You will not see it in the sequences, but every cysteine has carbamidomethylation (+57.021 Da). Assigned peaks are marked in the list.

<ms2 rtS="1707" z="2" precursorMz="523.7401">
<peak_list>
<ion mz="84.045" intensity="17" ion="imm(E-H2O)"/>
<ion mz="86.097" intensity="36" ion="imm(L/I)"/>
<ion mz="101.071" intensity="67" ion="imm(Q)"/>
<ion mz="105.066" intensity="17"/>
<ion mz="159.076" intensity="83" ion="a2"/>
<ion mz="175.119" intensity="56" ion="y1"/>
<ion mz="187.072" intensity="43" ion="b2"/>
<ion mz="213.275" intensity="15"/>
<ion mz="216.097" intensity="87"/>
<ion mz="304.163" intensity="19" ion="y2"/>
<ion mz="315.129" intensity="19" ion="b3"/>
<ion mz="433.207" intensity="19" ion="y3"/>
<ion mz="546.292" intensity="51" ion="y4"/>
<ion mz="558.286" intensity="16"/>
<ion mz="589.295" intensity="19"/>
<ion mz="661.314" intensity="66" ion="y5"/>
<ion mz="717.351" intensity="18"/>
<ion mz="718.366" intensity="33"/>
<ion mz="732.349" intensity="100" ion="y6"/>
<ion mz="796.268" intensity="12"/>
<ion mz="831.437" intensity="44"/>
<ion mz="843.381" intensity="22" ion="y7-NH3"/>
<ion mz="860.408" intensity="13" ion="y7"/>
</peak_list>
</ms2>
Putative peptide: DAQADLEER, probability 99%
PTMs: none | Elemental formula: C41H67N13O19 | Mass error: -1.9 ppm | Explained intensity: 70% | Stretches of unproven order: D1-A2

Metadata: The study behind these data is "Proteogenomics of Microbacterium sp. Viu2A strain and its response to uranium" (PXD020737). The sample was prepared from Microbacterium sp. Recorded for this sample: strain: Viu2A. Protease used: trypsin. Tandem mass spectra were obtained on Q Exactive HF.